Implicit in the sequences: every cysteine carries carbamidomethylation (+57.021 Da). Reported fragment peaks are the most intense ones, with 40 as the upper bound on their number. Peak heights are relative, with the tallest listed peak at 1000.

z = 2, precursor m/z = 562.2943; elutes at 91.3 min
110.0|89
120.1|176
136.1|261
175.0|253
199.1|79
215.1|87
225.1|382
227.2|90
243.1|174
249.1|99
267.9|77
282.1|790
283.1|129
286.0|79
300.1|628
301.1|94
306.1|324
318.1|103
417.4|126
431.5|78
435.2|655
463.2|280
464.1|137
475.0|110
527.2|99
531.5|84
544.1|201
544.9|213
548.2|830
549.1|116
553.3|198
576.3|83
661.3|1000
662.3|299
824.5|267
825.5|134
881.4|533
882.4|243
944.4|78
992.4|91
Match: [Formyl]-ITGYLLEMR (0.90)
PTMs: formylation on the N-terminus | Chemical formula: C50H82N12O15S | Calculated monoisotopic mass: 1122.5743 Da | Error: -0.3 ppm | Bond coverage: 7 of 8 | Species: Homo sapiens | Neutral mass: 1122.574 Da | Stretches of unproven order: I1-T2
Explained peaks: 136.1 imm. Y; 175.0 y1; 215.1 a2; 225.1 b2-H2O; 243.1 b2; 282.1 b3-H2O; 300.1 b3; 306.1 y2; 435.2 y3; 463.2 b4; 548.2 y4; 549.1 y4 iso1; 553.3 prec-H2O^2+; 576.3 b5; 661.3 y5; 662.3 y5 iso1; 824.5 y6; 825.5 y6 iso1; 881.4 y7; 882.4 y7 iso1

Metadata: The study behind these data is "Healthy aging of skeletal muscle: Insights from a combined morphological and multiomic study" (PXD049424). organism=Homo sapiens. Conditions of this sample: material: skeletal muscle biopsy; clinical group: healthy (no neuromuscular disorder); extract: whole tissue protein lysate, tryptic digest. Protease for the digest: trypsin. The measurements used Orbitrap Fusion Lumos as the mass spectrometer and HCD for fragmentation. Low-resolution MS/MS; allow 0.5 m/z on fragment masses.